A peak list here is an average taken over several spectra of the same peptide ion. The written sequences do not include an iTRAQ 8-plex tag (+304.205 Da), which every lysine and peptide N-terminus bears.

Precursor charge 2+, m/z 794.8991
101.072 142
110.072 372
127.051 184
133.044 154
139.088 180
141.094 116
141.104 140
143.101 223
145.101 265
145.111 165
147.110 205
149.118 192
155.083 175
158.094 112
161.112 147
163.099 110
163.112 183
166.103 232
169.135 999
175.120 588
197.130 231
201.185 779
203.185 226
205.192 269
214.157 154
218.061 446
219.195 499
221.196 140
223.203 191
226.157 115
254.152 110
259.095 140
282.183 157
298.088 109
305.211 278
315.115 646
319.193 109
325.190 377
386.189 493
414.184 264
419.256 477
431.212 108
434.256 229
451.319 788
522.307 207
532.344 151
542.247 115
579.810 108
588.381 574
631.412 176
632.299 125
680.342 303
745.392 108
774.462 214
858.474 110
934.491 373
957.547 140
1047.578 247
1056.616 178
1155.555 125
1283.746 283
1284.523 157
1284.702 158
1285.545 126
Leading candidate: EAGEGFGDFTVR
Probability: 90%
Molecular formula: C63[13C]7H105N18[15N]O23
Explained intensity: 12%
Cleavages seen: 3 of 11
Protein: Sulfite reductase [NADPH] hemoprotein beta-component (cysI, P17846)
Protein positions: 543-554
Species: Escherichia coli
Residues the ladder does not order: A2-D8, F9-V11
Fragment ions:
y1	175.120
b7-H2O	934.491
intact tag	305.211
b1	434.256
y4	522.307
y11	1155.555
y1-NH3	158.094

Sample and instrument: Species sampled: Escherichia coli. Ions fragmented via HCD.